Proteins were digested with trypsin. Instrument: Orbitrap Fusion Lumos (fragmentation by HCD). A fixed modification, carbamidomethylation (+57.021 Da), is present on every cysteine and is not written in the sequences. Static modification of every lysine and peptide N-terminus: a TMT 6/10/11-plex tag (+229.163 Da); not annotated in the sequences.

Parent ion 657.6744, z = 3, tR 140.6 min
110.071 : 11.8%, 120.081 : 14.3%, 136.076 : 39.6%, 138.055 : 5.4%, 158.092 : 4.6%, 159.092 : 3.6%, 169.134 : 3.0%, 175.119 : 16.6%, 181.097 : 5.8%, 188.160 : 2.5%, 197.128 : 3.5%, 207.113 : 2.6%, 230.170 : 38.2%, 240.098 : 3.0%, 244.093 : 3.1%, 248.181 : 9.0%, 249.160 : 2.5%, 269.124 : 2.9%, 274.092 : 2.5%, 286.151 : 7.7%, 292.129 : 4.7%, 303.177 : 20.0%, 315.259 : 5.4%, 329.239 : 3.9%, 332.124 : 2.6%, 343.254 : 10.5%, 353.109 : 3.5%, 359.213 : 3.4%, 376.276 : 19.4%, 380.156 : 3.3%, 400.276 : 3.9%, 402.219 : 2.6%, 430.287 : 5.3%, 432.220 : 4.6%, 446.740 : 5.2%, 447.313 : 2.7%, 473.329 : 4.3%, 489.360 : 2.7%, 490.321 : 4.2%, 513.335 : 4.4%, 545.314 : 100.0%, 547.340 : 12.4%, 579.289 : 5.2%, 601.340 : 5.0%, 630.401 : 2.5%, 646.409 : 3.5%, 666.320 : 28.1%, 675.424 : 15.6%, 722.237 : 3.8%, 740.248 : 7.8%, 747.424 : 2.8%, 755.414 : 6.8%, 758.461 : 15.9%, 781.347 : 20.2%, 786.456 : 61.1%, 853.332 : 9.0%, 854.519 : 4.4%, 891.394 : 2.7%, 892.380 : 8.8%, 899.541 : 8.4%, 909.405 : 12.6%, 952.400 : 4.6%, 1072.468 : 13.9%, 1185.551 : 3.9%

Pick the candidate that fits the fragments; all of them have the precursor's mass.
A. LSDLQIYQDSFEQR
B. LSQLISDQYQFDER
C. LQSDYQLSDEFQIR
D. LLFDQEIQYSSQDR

Result: A, LSDLQIYQDSFEQR. Counting the matched b and y ions gives 14 for A, 3 for B, 2 for C and 2 for D.

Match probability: 99%
Peak annotations:
ion	m/z
Imm-F	120.08
Imm-Y	136.08
y1-NH3	158.09
y1	175.12
whole tag	230.17
internal QD	244.09
y2-NH3	286.15
internal YQ	292.13
y2	303.18
a1	315.26
b1	343.25
b2	430.29
y3	432.22
b3	545.31
y4	579.29
y5	666.32
a5	758.46
y6	781.35
b5	786.46
y7-H2O	891.39
y7-NH3	892.38
b6	899.54
y7	909.41
y8	1072.47
y9	1185.55